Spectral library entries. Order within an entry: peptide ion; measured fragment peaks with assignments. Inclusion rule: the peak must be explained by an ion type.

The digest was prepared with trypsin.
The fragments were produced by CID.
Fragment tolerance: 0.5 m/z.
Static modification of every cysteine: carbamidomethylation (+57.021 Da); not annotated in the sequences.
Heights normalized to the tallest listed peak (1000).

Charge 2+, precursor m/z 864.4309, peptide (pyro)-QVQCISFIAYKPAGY
(407.00, 687) = y4;(535.06, 1000) = y5;(536.04, 334) = y5 iso1;(612.08, 119) = b5;
(682.11, 216) = b6-NH3;(698.11, 353) = y6;(759.35, 137) = y13(2+);(769.05, 739) = y7;
(770.14, 396) = y7 iso1;(828.18, 394) = b7-H2O;(846.33, 445) = b7;(855.46, 170) = precursor-H2O(2+);
(882.07, 94) = y8;(959.18, 540) = b8;(960.14, 357) = b8 iso1;(1030.14, 578) = b9;
(1116.19, 124) = y10;(1193.22, 697) = b10
P(correct): 0.90